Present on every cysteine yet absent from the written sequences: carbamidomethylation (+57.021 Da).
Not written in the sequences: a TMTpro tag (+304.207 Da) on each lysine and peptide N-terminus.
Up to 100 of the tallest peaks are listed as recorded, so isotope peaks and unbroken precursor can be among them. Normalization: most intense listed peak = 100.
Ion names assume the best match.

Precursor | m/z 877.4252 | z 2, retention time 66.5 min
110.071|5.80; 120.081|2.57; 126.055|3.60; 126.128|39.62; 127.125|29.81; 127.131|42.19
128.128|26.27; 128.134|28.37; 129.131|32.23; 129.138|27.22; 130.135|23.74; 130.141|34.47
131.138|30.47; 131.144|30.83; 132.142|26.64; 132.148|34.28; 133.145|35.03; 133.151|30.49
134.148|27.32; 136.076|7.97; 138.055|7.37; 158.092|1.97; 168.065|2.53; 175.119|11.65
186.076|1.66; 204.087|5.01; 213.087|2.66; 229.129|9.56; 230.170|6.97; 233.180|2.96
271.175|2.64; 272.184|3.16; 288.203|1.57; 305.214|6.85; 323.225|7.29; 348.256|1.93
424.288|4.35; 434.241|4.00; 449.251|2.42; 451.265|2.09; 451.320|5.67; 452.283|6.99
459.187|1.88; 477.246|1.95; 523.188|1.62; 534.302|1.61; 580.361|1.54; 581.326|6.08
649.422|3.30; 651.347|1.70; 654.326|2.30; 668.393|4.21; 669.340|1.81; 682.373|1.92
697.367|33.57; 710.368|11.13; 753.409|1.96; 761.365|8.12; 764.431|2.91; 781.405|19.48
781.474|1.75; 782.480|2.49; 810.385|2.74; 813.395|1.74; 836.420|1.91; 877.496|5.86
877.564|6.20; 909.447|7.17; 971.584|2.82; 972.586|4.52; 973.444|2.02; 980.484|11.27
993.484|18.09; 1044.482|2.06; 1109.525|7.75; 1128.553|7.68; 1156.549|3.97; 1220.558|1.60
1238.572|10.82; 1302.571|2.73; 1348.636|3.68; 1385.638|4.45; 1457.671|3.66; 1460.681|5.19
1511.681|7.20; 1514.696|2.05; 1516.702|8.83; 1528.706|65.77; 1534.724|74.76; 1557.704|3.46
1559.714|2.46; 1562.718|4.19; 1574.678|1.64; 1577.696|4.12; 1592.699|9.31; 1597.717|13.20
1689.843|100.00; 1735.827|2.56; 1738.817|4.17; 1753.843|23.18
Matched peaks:
| m/z | ion |
|---|---|
| 175.119 | y_1 |
| 288.203 | y_2 |
| 451.265 | y_3 |
| 761.365 | y_5 |
| 973.444 | y_7 |
| 1044.482 | y_8 |
| 1302.571 | y_10 |
| 452.283 | b_1 |
| 581.326 | b_2 |
| 710.368 | b_3 |
| 781.405 | b_4 |
| 993.484 | b_6 |
| 1156.549 | b_7 |
| 158.092 | y_1-NH3 |
| 271.175 | y_2-NH3 |
| 434.241 | y_3-NH3 |
| 534.302 | y_4-CH4SO |
| 697.367 | y_5-CH4SO |
| 909.447 | y_7-CH4SO |
| 980.484 | y_8-CH4SO |
| 1109.525 | y_9-CH4SO |
| 1238.572 | y_10-CH4SO |
| 424.288 | a_1 |
| 682.373 | a_3 |
| 753.409 | a_4 |
| 1128.553 | a_7 |
| 1753.843 | parent |
| 120.081 | imm(F) |
| 136.076 | imm(Y) |
| 305.214 | tag ion |
| 126.128 | tag reporter |
| 127.125 | tag reporter |
| 127.131 | tag reporter |
| 128.128 | tag reporter |
| 128.134 | tag reporter |
| 129.131 | tag reporter |
| 129.138 | tag reporter |
| 130.135 | tag reporter |
| 130.141 | tag reporter |
| 131.138 | tag reporter |
| 131.144 | tag reporter |
| 132.142 | tag reporter |
| 132.148 | tag reporter |
| 133.145 | tag reporter |
| 133.151 | tag reporter |
| 134.148 | tag reporter |
Plausible peptides:
1. FEEAPDYM(ox)YLR (0.99)
Elemental formula: C74[13C]7H117N15[15N]2O24S
Calculated monoisotopic mass: 1752.8354 Da
Precursor error: +0.3 ppm
Explained intensity: 62%
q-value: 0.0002
Protein match: Casein kinase I isoform alpha (Csnk1a1, P97633)
Species: Rattus norvegicus
Observed mass: 1752.836 Da
Order not fixed by the main ion series: P5-D6

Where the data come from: Sample source (organism): Rattus norvegicus. Proteolysis: trypsin. Acquisition was done on Q Exactive HF.